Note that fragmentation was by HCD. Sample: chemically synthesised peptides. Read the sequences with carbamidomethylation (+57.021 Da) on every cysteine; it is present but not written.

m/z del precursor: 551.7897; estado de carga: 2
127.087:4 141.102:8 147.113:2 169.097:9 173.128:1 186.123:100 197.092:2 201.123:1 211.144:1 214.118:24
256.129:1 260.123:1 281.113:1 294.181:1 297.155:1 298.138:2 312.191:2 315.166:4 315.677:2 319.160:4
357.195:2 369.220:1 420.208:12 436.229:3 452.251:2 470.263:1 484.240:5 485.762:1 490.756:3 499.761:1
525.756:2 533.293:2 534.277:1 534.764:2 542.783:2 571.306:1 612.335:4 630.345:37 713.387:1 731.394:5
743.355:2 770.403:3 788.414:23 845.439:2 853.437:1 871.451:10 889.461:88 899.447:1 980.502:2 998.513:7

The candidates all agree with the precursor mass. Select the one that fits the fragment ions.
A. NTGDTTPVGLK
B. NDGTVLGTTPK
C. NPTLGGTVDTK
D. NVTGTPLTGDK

D - NVTGTPLTGDK.

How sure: 99%
Ion assignments: 186.12 -> a_2, 889.46 -> y_9, 630.35 -> y_6, 214.12 -> b_2, 788.41 -> y_8, 420.21 -> y_4, 871.45 -> y_9-H2O, 731.39 -> y_7, 484.24 -> internal PLTGD, 315.17 -> b_3, 319.16 -> y_3, 612.34 -> y_6-H2O, 436.23 -> y_9-H2O^2, 770.40 -> y_8-H2O, 312.19 -> internal TPL, 298.14 -> b_3-NH3, 542.78 -> prec-H2O^2, 197.09 -> b_2-NH3, 357.20 -> y_7-H2O^2, 315.68 -> y_6^2, 533.29 -> y_5, 147.11 -> y_1, 713.39 -> y_7-H2O, 297.16 -> b_3-H2O, 201.12 -> internal VT, 260.12 -> internal TGT, 485.76 -> y_10-H2O^2, 211.14 -> internal PL, 173.13 -> internal VT-CO, 294.18 -> internal TPL-H2O, 256.13 -> internal GTP